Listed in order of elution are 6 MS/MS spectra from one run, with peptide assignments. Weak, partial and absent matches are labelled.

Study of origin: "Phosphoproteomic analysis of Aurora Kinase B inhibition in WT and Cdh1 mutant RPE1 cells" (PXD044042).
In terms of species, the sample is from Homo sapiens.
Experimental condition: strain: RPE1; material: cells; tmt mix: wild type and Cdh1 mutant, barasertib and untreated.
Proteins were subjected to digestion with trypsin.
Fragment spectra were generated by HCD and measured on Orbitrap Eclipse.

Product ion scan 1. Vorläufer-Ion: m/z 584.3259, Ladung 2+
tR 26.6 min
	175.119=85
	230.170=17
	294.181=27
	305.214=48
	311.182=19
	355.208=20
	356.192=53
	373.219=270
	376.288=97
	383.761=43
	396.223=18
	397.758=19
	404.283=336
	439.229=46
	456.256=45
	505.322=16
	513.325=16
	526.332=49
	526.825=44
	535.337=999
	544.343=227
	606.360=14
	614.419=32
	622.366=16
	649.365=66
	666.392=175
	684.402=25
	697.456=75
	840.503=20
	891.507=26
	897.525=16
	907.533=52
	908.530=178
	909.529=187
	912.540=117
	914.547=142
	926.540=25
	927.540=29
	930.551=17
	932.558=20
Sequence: [+304.2071]-VPLT[+79.9663]PTR, firm
Observed mass: 1166.637 Da
Annotation: 175.119 = y1; 305.214 = whole tag; 355.208 = y3-H2O; 356.192 = y3-NH3; 373.219 = y3; 376.288 = a1; 404.283 = b1; 456.256 = y4-H3PO4; 535.337 = prec-H3PO4^2; 614.419 = b3; 666.392 = y6-H3PO4; 697.456 = b4-H3PO4

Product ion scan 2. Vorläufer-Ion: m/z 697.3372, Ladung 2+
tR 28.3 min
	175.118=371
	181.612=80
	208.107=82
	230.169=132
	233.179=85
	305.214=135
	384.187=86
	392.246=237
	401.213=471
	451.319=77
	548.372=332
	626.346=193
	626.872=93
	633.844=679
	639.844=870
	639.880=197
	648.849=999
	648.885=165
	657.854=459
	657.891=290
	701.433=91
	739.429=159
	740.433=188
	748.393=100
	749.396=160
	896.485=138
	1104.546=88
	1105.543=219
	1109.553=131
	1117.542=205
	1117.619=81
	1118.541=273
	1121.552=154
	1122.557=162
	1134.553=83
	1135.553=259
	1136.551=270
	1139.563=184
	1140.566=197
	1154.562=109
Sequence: [+304.2071]-SSFLSS[+79.9663]PER, good; alternatively [+304.2071]-SSFLS[+79.9663]SPER, speculative
The site of the modification is ambiguous.
Observed mass: 1392.660 Da
Annotation (first sequence): 175.118 = y1; 305.214 = whole tag; 384.187 = y3-NH3; 392.246 = b1; 401.213 = y3; 626.346 = b3; 739.429 = b4

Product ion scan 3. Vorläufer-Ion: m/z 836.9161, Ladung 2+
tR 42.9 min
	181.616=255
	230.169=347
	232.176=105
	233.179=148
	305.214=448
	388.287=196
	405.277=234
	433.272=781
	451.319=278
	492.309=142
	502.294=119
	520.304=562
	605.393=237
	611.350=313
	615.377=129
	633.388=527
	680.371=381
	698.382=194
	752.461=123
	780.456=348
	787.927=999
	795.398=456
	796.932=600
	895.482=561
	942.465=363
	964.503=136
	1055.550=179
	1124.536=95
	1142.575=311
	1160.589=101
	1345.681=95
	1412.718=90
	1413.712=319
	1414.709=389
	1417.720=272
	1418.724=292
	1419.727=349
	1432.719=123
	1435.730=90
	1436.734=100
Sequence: [+304.2071]-QSLFDS[+79.9663]C[+57.0215]K[+304.2071], firm
Observed mass: 1671.818 Da
Annotation: 305.214 = whole tag; 405.277 = a1; 433.272 = b1; 451.319 = y1; 492.309 = a2; 502.294 = b2-H2O; 520.304 = b2; 605.393 = a3; 611.350 = y2; 615.377 = b3-H2O; 633.388 = b3; 680.371 = y3-H3PO4; 752.461 = a4; 780.456 = b4; 787.927 = prec-H3PO4^2; 795.398 = y4-H3PO4; 895.482 = b5; 942.465 = y5-H3PO4; 964.503 = b6-H3PO4; 1055.550 = y6-H3PO4; 1124.536 = b7-H3PO4; 1142.575 = y7-H3PO4

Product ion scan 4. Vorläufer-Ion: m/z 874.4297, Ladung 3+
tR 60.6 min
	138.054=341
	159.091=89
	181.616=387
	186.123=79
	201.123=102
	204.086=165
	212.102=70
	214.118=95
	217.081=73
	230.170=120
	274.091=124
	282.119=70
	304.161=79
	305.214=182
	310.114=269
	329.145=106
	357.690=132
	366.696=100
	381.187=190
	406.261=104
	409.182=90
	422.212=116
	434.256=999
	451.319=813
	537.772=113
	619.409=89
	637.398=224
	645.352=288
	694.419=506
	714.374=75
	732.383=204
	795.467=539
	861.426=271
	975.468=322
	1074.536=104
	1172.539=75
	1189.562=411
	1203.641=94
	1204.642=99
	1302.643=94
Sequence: [+304.2071]-EPNSENVDISS[+79.9663]GGGVTGWK[+304.2071], tentative; alternatively [+304.2071]-EPNSENVDIS[+79.9663]SGGGVTGWK[+304.2071], tentative
The site of the modification is ambiguous.
Observed mass: 2620.267 Da
Annotation (first sequence): 159.091 = imm. W; 186.123 = internal NV-CO; 201.123 = internal IS; 212.102 = internal PN; 214.118 = internal NV; 217.081 = internal SE; 305.214 = whole tag; 329.145 = internal NVD; 406.261 = a1; 434.256 = b1; 451.319 = y1; 637.398 = y2; 645.352 = b3; 694.419 = y3; 714.374 = b4-H2O; 732.383 = b4; 795.467 = y4; 861.426 = b5; 975.468 = b6; 1074.536 = b7; 1172.539 = b8-NH3; 1189.562 = b8; 1302.643 = b9

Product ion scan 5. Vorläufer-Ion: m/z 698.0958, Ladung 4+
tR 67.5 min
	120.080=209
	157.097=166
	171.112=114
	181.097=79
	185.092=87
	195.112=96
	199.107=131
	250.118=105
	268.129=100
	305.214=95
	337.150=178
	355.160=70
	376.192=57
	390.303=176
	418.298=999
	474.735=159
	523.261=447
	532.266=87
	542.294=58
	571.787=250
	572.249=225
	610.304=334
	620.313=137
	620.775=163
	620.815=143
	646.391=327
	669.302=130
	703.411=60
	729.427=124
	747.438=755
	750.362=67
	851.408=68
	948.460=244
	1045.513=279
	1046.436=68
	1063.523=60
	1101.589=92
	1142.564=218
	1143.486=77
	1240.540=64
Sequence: [+304.2071]-IPMTPTSSFVSPPPPTAS[+79.9663]PHSNR, good
Observed mass: 2788.354 Da
Annotation: 120.080 = imm. F; 157.097 = internal SP-CO; 171.112 = internal TP-CO; 181.097 = internal TP-H2O; 185.092 = internal SP; 195.112 = internal PP; 199.107 = internal TP; 305.214 = whole tag; 376.192 = y3; 390.303 = a1; 418.298 = b1; 474.735 = y9-H3PO4^2; 523.261 = y10-H3PO4^2; 571.787 = y11-H3PO4^2; 572.249 = y10^2; 610.304 = y5; 620.313 = y12-H3PO4^2; 620.775 = y11^2; 620.815 = y12-H3PO4^2 iso1; 646.391 = b3; 669.302 = y12^2; 729.427 = b4-H2O; 747.438 = b4; 750.362 = y7-H3PO4; 851.408 = y8-H3PO4; 948.460 = y9-H3PO4; 1045.513 = y10-H3PO4; 1046.436 = y9; 1101.589 = b8-H2O; 1142.564 = y11-H3PO4; 1143.486 = y10; 1240.540 = y11

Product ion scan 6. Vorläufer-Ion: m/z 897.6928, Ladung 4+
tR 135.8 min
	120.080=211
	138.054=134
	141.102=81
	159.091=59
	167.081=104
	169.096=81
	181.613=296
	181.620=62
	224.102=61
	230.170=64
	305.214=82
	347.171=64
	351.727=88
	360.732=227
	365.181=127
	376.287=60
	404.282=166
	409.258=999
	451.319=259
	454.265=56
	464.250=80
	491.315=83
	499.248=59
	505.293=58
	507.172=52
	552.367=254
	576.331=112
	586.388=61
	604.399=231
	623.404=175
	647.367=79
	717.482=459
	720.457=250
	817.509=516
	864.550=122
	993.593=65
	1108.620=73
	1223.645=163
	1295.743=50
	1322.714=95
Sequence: [+304.2071]-VSLLFEDDVDS[+79.9663]GGSLFGS[+79.9663]PPTSVPPATK[+304.2071], speculative; alternatively [+304.2071]-VSLLFEDDVDSGGSLFGS[+79.9663]PPTS[+79.9663]VPPATK[+304.2071], speculative; alternatively [+304.2071]-VSLLFEDDVDSGGS[+79.9663]LFGS[+79.9663]PPTSVPPATK[+304.2071], speculative; alternatively [+304.2071]-VSLLFEDDVDSGGSLFGS[+79.9663]PPT[+79.9663]SVPPATK[+304.2071], speculative
The site of the modification is ambiguous.
Observed mass: 3586.742 Da
Annotation (first sequence): 120.080 = imm. F; 141.102 = internal PA-CO; 169.096 = internal PA; 305.214 = whole tag; 351.727 = y4-H2O^2; 360.732 = y4^2; 376.287 = a1; 404.282 = b1; 409.258 = y5^2; 451.319 = y1; 491.315 = b2; 507.172 = internal FEDD; 552.367 = y2; 586.388 = b3-H2O; 604.399 = b3; 623.404 = y3; 717.482 = b4; 720.457 = y4; 817.509 = y5; 864.550 = b5; 993.593 = b6; 1108.620 = b7; 1223.645 = b8; 1322.714 = b9